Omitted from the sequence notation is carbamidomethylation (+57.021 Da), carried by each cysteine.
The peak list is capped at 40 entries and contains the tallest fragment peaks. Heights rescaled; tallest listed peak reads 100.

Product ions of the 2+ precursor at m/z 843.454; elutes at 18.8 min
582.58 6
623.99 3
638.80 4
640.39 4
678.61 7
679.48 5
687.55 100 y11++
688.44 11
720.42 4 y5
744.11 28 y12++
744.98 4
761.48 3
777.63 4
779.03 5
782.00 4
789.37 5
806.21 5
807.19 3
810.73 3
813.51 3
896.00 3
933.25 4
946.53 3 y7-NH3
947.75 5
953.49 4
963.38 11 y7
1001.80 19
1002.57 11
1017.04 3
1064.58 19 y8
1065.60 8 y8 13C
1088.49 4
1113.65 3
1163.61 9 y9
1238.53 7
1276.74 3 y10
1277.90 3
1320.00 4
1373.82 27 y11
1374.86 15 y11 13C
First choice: AKIPLVTNEECQKR
Probability correct: 99%
Could also be: none found
Monoisotopic mass: 1684.8930 Da
Bond coverage: 7 of 13
Source protein: Coagulation factor XI (F11, P03951)
Order taken from the database: A1-K2, N8-E9, E10-R14

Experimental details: Material from Homo sapiens was analysed. Experimental condition: material: blood plasma, immunodepleted of 14 abundant proteins. Protease used: trypsin. Instrument used: LTQ Orbitrap Elite. Fragmentation used: CID. Low-resolution MS/MS; allow 0.5 m/z on fragment masses.